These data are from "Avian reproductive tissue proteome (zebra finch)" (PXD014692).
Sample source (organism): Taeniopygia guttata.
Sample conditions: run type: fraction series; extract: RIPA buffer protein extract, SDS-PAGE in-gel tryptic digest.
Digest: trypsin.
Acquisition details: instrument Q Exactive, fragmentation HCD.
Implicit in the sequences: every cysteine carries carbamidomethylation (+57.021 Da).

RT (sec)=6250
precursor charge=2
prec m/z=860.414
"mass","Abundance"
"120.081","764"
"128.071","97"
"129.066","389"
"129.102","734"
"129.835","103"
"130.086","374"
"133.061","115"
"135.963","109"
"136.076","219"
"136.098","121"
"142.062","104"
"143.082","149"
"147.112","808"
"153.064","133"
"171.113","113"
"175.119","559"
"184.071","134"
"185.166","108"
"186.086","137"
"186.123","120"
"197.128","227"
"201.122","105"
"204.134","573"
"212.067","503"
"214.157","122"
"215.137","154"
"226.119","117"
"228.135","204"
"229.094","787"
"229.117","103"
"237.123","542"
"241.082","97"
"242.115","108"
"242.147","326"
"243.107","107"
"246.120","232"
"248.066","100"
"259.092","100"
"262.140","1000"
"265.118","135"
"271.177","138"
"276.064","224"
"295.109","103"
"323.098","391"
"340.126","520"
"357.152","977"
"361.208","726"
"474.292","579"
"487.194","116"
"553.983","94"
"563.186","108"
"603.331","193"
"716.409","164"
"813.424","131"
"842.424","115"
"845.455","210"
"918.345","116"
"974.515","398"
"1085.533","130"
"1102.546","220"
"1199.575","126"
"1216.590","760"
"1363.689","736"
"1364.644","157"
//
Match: NNQFNQEELEIVDK
Est. probability: 0.99
Mods: none
Molecular formula: C73H114N20O28
Calculated monoisotopic mass: 1718.8111 Da
Matched intensity: 60%
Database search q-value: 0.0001
Taxon: Taeniopygia guttata
Neutral mass: 1718.813 Da
Residues the ladder does not order: none
Annotated peaks: 120.081 (immonium F); 129.102 (y1-H2O); 130.086 (y1-NH3); 147.112 (y1); 212.067 (b2-NH3); 229.094 (b2); 241.082 (int. EE-H2O); 243.107 (int. NQ); 259.092 (int. EE); 262.140 (y2); 340.126 (b3-NH3); 357.152 (b3); 361.208 (y3); 474.292 (y4); 487.194 (b4-NH3); 603.331 (y5); 716.409 (y6); 845.455 (y7); 974.515 (y8); 1085.533 (y9-NH3); 1102.546 (y9); 1199.575 (y10-NH3); 1216.590 (y10); 1363.689 (y11)